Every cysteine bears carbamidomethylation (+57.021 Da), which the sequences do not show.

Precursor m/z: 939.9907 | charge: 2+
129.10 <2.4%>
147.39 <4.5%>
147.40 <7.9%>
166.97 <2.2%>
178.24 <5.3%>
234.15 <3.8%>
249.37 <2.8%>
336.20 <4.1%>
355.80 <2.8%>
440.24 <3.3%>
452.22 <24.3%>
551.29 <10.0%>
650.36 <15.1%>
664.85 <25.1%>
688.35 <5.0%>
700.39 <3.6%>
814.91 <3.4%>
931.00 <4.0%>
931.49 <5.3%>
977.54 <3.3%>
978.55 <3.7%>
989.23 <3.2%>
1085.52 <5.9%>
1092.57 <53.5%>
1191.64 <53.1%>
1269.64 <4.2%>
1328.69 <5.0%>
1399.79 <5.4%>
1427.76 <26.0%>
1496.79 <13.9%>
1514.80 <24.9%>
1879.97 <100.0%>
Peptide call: APIRPDLVN[+0.9840]DVHVSMSK
ID confidence: 0.95
PTMs: deamidation on N9
Chemical formula: C81H135N23O26S
Theoretical neutral mass: 1877.9669 Da
Mass error: -0.0 ppm
Backbone bonds with an ion: 8 of 16
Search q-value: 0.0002
Residues whose order the peaks leave open: A1-D6, L7-N9, S16-K17
Ions assigned: y2 = 234.15, y4 = 452.22, y5 = 551.29, y6 = 688.35, b6 = 650.36, b9 = 977.54, b10 = 1092.57, b11 = 1191.64, b12 = 1328.69, b12++ = 664.85, b13 = 1427.76, b14 = 1514.80, y1-H2O = 129.10, b14-H2O = 1496.79, b15-NH3++ = 814.91, p-H2O++ = 931.00, p-NH3++ = 931.49, b9 M+1 = 978.55

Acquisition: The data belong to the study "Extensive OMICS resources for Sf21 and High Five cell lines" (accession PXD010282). Organisms in this study: Spodoptera frugiperda and Trichoplusia ni. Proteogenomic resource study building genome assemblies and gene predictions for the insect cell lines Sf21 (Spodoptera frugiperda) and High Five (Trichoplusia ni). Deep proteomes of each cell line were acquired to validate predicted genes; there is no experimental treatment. Conditions of this sample: strain: High Five; material: cells; extract: tryptic peptides, high pH reversed-phase prefractionated; method: MaxQuant Andromeda peak list, HCD FTMS. Digestion of the proteins employed trypsin. Multiply charged fragments may be listed at their singly charged m/z, since the data were charge-deconvoluted.